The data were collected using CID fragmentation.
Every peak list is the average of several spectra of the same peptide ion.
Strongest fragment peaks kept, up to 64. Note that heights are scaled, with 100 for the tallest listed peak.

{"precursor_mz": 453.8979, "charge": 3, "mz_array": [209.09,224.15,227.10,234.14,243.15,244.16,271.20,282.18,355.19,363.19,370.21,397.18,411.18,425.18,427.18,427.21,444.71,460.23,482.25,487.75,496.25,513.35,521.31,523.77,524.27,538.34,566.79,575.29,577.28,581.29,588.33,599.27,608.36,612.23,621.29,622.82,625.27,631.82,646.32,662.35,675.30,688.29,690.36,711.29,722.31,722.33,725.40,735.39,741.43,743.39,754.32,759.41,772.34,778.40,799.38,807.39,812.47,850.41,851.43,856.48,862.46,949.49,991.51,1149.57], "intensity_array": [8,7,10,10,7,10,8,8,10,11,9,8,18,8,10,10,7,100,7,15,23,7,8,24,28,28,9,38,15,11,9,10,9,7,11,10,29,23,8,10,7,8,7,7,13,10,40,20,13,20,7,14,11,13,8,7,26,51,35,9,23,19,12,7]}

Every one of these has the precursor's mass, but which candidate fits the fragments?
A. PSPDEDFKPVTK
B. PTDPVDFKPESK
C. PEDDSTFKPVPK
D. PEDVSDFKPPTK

PTDPVDFKPESK, choice B. Ion matches (b and y): 3 for A, 10 for B, 3 for C and 3 for D.

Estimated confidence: 0.99
Peak annotations: 460.23 -> y4, 625.27 -> b6, 524.27 -> y9 2+ iso1, 523.77 -> y9 2+, 735.39 -> y6, 949.49 -> y8, 411.18 -> b4, 772.34 -> b7, 363.19 -> y3, 427.18 -> int(DPVD), 355.19 -> int(KPE), 234.14 -> y2, 588.33 -> y5